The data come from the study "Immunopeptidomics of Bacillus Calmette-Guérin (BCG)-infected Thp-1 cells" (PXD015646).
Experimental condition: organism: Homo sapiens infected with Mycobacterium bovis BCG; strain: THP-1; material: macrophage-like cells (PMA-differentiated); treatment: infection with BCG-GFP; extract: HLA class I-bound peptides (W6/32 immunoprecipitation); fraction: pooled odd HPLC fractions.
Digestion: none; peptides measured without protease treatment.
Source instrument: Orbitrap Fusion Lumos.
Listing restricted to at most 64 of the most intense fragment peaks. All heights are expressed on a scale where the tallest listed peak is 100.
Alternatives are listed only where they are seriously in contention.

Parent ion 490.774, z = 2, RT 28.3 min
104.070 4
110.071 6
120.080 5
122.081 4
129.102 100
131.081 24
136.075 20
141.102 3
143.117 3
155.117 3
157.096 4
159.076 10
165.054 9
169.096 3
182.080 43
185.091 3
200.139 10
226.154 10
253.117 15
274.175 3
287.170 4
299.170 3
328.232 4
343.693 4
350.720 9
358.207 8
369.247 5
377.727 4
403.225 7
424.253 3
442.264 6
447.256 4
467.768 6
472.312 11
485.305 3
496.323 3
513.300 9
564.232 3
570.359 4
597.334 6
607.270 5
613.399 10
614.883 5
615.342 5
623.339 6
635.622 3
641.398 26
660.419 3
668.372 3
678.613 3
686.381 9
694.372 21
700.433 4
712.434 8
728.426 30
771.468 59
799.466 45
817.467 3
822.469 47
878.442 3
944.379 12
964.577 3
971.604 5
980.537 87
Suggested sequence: SAKAKELAY
P(correct): 99%
PTMs: none
Chemical formula: C44H73N11O14
Bonds covered: 7 of 8
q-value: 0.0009
Protein match: Tryptophan--tRNA ligase, mitochondrial (WARS2, Q9UGM6)
Location: 339-347
Stretches of unproven order: K5-E6
Identified fragments:
  131.081 a2
  136.075 Imm-Y
  159.076 b2
  182.080 y1
  253.117 y2
  287.170 b3
  299.170 b6-H2O 2+
  328.232 internal KAK
  358.207 b4
  403.225 y7-NH3 2+
  442.264 internal AKEL
  447.256 y8 2+
  597.334 b6-H2O
  615.342 b6
  623.339 y5
  694.372 y6
  700.433 a7
  728.426 b7
  771.468 a8
  799.466 b8
  822.469 y7
  980.537 parent